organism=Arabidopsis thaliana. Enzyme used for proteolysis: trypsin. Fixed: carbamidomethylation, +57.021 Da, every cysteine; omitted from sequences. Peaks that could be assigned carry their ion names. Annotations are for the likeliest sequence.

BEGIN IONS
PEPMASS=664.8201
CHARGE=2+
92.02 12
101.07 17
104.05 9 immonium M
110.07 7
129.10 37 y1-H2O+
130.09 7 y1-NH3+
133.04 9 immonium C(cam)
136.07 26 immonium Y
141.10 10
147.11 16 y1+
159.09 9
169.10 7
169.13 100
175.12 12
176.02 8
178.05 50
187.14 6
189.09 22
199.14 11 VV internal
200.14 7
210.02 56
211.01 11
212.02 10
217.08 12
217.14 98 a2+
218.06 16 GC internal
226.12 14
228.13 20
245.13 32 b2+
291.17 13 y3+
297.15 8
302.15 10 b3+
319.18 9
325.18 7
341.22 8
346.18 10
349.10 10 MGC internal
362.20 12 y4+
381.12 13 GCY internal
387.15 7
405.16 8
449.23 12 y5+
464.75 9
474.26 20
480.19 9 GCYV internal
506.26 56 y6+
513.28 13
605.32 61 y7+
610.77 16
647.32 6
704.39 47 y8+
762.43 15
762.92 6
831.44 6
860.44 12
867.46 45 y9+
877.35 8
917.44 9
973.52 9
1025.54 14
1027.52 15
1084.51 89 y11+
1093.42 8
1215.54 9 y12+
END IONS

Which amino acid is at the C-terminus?
Lysine, symbol K.

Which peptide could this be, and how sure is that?
  LMGCYVVGSAGSK (confidence 99%)

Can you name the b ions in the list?
b2 and b3.

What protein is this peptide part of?
(thale cress) hypothetical protein (AT9943_LOCUS14073, A0A7G2EYR4), residues 181 to 193 (shared; other genes: 10).

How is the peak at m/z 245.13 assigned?
m/z 245.13 is b2+: the first 2 residues (LM), charge 1+.